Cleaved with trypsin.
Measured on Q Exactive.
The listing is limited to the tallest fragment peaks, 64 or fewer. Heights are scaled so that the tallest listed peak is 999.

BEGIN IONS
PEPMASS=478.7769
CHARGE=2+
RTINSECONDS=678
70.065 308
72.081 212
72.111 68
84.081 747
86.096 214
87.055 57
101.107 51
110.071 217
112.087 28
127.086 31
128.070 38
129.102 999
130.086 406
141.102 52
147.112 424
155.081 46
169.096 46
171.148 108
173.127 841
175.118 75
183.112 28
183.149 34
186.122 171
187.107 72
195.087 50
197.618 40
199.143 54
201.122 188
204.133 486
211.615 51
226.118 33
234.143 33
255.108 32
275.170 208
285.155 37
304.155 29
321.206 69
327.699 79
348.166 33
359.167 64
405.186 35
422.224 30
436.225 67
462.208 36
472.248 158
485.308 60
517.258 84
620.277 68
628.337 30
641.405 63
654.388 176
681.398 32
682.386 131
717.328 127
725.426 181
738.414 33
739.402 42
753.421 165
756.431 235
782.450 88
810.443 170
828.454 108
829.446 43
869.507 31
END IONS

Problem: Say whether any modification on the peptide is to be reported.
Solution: No modification to report.

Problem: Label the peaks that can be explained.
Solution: 70.065 (immonium P) | 84.081 (immonium K-NH3) | 86.096 (immonium L/I) | 101.107 (immonium K) | 112.087 (immonium R-NH3) | 129.102 (y1-H2O) | 130.086 (y1-NH3) | 147.112 (y1) | 173.127 (a2) | 183.112 (b2-H2O) | 186.122 (y2-H2O) | 187.107 (y2-NH3) | 201.122 (b2) | 204.133 (y2) | 275.170 (y3) | 285.155 (b5++) | 321.206 (y6++) | 472.248 (b4) | 485.308 (y5) | 641.405 (y6) | 654.388 (a6) | 682.386 (b6) | 725.426 (a7) | 739.402 (y7-NH3) | 753.421 (b7) | 756.431 (y7) | 782.450 (a8) | 810.443 (b8) | 869.507 (y8)

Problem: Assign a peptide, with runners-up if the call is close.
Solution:
  SLDRPIAGK (prob. 99%)

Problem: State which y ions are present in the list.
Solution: y1, y2, y3, y5, y6, y7 and y8.